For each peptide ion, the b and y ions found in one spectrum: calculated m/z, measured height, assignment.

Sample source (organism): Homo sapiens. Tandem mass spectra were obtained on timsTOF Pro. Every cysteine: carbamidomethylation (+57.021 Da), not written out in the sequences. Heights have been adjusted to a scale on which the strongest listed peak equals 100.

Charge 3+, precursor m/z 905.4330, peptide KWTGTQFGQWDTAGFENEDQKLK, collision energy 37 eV
388.292|80 (y3)
516.350|26 (y4)
690.344|80 (y12++)
760.420|37 (y6)
849.425|65 (b7)
874.463|43 (y7)
906.447|72 (b8)
1150.574|20 (y9)
1200.559|43 (y21++)
1207.595|100 (y10)
1293.598|56 (y22++)

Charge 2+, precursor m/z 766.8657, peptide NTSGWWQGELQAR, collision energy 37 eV
303.130|21 (b3)
360.151|55 (b4)
487.299|40 (y4)
546.231|47 (b5)
616.341|32 (y5)
673.363|100 (y6)
732.310|33 (b6)
801.421|35 (y7)
987.501|46 (y8)
1173.580|18 (y9)
1230.601|28 (y10)

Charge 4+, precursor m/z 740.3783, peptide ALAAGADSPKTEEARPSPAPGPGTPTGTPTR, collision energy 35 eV
365.198|98 (y7++)
569.796|99 (y12++)
632.336|79 (y6)
657.320|87 (b8)
729.389|75 (y7)
734.873|100 (b15++)
887.458|63 (y9)
984.511|99 (y10)
987.998|92 (b21++)
988.495|79 (y20++)
1115.559|12 (b24++)

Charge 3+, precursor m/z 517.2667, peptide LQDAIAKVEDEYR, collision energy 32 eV
338.182|54 (y2)
357.177|42 (b3)
428.214|49 (b4)
467.225|58 (y3)
505.251|67 (y8++)
561.793|100 (y9++)
582.252|70 (y4)
654.825|32 (y11++)
711.294|63 (y5)
810.363|50 (y6)
938.458|88 (y7)
1009.495|63 (y8)

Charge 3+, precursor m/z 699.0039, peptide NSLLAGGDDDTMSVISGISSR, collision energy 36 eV
262.151|26 (y2)
315.166|22 (b3)
349.183|22 (y3)
428.250|29 (b4)
462.267|3 (y4)
499.287|16 (b5)
519.289|60 (y5)
556.309|60 (b6)
569.300|27 (y11++)
606.321|100 (y6)
719.405|45 (y7)
728.357|30 (b8)
818.473|20 (y8)
834.381|39 (y17++)
905.505|17 (y9)
958.411|23 (b10)
1036.546|19 (y10)
1059.459|24 (b11)
1137.593|21 (y11)

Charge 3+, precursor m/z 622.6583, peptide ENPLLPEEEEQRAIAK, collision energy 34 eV
537.283|100 (y9++)
567.314|58 (b5)
650.331|70 (y11++)
664.366|41 (b6)
706.873|93 (y12++)
811.941|66 (y14++)
1412.738|62 (y12)

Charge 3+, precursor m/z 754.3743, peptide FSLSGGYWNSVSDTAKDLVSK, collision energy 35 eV
235.108|98 (b2)
775.396|51 (y14++)
861.504|46 (y8)
885.439|74 (y16++)
913.950|35 (y17++)
957.466|100 (y18++)
976.531|31 (y9)
1014.008|63 (y19++)
1014.489|33 (b19++)
1057.524|36 (y20++)
1162.631|35 (y11)